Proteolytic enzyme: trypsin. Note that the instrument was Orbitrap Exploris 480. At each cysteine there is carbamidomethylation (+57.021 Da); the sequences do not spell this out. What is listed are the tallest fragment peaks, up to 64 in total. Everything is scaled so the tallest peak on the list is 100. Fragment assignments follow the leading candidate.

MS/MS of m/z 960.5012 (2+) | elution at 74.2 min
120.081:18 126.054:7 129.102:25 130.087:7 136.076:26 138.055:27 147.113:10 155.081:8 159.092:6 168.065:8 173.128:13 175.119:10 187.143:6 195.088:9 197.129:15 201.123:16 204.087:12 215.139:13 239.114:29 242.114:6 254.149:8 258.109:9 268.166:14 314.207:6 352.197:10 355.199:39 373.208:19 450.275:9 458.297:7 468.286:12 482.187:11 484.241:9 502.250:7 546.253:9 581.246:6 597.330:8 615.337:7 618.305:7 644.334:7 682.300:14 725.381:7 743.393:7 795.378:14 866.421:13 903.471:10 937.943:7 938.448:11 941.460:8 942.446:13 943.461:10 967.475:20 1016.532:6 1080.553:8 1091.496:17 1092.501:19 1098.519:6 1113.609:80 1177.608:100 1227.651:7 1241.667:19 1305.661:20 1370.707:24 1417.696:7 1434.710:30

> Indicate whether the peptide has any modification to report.
Yes, namely oxidation on M16.

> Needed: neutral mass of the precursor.
By the relation M = (m/z − 1.00728) × 2, M is 1918.988 Da.

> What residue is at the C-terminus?
That is arginine (R).

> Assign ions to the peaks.
y1 +R 175.119, y3 +CM(+15.99) 482.187, y4 +V 581.246, y5 +T 682.300, y6 +L 795.378, y7 +A 866.421, y8 +T 967.475, y8(2+) 484.241, y9 +I 1080.553, y10 +P 1177.608, y11 +Q 1305.661, y12 +E 1434.710, b2 +LT 215.139, b4 +AS 373.208, b6 +IE 615.337, b7 +Q 743.393, y5-CH4SO 618.305, y8-CH4SO 903.471, y10-CH4SO 1113.609, y11-CH4SO 1241.667, y11-H2O(2+) 644.334, y12-CH4SO 1370.707, y12-NH3 1417.696, b2-H2O 197.129, b3-H2O 268.166, b4-H2O 355.199, b5-H2O 468.286, b6-H2O 597.330, b7-H2O 725.381, a2 187.143, int. SI-CO 173.128, int. SI 201.123, int. EQ 258.109, int. LTV 314.207

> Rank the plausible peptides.
1. LTASIEQPITALTVCM(+15.99)R | 0.99

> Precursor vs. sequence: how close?
Since the calculated m/z is 960.5001, the error works out to +1.2 ppm.

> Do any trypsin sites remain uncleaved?
No missed sites.

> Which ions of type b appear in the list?
b2, b4, b6 and b7.